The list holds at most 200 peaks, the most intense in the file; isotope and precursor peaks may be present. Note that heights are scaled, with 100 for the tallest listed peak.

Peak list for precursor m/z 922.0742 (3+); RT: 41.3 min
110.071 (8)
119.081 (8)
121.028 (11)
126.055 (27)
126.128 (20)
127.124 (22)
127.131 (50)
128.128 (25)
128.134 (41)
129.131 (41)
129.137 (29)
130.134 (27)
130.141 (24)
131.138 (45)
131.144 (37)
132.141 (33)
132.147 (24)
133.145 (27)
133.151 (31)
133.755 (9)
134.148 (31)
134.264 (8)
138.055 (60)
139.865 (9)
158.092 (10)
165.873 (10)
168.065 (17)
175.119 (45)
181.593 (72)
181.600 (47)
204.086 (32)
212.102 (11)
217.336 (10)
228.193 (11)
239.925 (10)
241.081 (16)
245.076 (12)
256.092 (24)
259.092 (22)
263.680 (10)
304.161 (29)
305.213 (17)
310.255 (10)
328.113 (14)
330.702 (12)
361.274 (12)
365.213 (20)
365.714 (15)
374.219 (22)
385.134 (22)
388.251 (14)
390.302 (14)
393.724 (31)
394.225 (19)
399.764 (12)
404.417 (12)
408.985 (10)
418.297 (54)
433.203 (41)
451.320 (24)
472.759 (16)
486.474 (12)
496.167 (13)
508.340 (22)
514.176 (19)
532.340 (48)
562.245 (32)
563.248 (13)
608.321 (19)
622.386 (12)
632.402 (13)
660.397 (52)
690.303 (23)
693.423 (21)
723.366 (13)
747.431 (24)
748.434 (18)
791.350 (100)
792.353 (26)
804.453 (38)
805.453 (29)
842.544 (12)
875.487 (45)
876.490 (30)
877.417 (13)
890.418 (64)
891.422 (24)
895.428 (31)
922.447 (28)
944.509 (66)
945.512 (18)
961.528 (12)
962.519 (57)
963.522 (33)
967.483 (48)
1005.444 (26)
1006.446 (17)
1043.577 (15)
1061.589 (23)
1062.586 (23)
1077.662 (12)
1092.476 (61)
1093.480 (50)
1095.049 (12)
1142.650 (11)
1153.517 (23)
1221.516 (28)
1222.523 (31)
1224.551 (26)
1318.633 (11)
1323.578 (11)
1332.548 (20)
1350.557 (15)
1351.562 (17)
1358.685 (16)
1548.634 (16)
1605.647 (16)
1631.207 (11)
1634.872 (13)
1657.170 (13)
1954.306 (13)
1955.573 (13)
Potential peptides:
1. [TMTpro]-LNQSGASVGT[Phospho]DEESDVTQEEER 98%
Modifications: a TMTpro tag on the N-terminus and phosphorylation on T10 | Molecular formula: C101[13C]7H176N29[15N]2O51P | Intensity explained: 63% | Bond coverage: 19 of 21 | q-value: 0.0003
Peak annotations: 126.13 -> tag reporter | 127.12 -> tag reporter | 127.13 -> tag reporter | 128.13 -> tag reporter | 128.13 -> tag reporter | 129.13 -> tag reporter | 129.14 -> tag reporter | 130.13 -> tag reporter | 130.14 -> tag reporter | 131.14 -> tag reporter | 131.14 -> tag reporter | 132.14 -> tag reporter | 132.15 -> tag reporter | 133.15 -> tag reporter | 133.15 -> tag reporter | 134.15 -> tag reporter | 158.09 -> y1-NH3 | 175.12 -> y1 | 241.08 -> internal EE-H2O | 245.08 -> internal DE | 259.09 -> internal EE | 304.16 -> y2 | 305.21 -> tag ion | 390.30 -> a1 | 418.30 -> b1 | 433.20 -> y3 | 532.34 -> b2 | 562.25 -> y4 | 563.25 -> y4 M+1 | 632.40 -> a3 | 660.40 -> b3 | 690.30 -> y5 | 747.43 -> b4 | 748.43 -> b4 M+1 | 791.35 -> y6 | 792.35 -> y6 M+1 | 804.45 -> b5 | 805.45 -> b5 M+1 | 875.49 -> b6 | 876.49 -> b6 M+1 | 890.42 -> y7 | 891.42 -> y7 M+1 | 944.51 -> b7-H2O | 945.51 -> b7-H2O M+1 | 962.52 -> b7 | 963.52 -> b7 M+1 | 1005.44 -> y8 | 1006.45 -> y8 M+1 | 1043.58 -> b8-H2O | 1061.59 -> b8 | 1062.59 -> b8 M+1 | 1092.48 -> y9 | 1093.48 -> y9 M+1 | 1221.52 -> y10 | 1222.52 -> y10 M+1 | 1332.55 -> y11-H2O | 1350.56 -> y11 | 1351.56 -> y11 M+1 | 1548.63 -> y13-H3PO4 | 1605.65 -> y14-H3PO4

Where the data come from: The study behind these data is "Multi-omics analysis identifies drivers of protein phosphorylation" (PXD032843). The sample was prepared from Mus musculus. Recorded for this sample: strain: Collaborative Cross strains (mixed in multiplex); material: heart; treatment: fasted 6 hours; extract: Fe-NTA phosphopeptide enrichment; multiplexed samples: male and female mice of 58 Collaborative Cross strains plus pooled reference. The digestion used trypsin. Fragmentation: HCD.